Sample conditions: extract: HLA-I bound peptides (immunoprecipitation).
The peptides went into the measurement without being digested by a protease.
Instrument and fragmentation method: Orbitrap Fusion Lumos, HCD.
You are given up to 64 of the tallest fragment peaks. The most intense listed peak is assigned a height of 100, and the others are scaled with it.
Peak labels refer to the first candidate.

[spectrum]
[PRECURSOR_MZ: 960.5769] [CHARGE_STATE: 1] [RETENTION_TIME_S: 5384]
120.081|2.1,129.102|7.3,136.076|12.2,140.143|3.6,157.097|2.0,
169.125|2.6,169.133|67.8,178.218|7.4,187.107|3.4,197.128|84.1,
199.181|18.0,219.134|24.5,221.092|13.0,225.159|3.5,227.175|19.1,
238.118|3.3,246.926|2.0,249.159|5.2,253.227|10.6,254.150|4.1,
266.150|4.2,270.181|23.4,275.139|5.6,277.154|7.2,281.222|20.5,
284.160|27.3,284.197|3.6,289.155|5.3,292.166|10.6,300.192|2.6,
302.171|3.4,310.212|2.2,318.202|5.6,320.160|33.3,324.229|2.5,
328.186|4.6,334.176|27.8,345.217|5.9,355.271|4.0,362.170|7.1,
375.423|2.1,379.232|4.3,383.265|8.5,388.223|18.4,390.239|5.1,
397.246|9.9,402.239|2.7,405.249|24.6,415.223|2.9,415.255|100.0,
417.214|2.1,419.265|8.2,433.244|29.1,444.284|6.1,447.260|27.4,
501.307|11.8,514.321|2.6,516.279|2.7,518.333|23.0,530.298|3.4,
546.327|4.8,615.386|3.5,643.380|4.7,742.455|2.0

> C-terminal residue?
Leucine or isoleucine, written L/I.

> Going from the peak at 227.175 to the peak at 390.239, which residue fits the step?
That is a gap of 163.064, so it matches tyrosine (Y) (residue mass 163.063).

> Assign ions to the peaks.
219.134: y2 +SL; 318.202: y3 +V; 415.255: y4 +P; 514.321: y5 +V; 227.175: b2 +LL; 390.239: b3 +Y; 447.260: b4 +G; 546.327: b5 +V; 643.380: b6 +P; 742.455: b7 +V; 300.192: y3-H2O; 397.246: y4-H2O; 199.181: a2; 419.265: a4; 518.333: a5; 615.386: a6; 254.150: int(GVP); 266.150: int(PVS-H2O); 284.160: int(PVS); 320.160: int(YGV); 334.176: int(LYG); 417.214: int(YGVP); 433.244: int(LYGV); 136.076: immonium Y

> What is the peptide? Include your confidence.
{"LLYGVPVSL": "95%"}

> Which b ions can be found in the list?
b2, b3, b4, b5, b6 and b7.

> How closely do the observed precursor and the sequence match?
The deviation from the calculated m/z of 960.5764 is +0.5 ppm.

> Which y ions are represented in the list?
y2, y3, y4 and y5.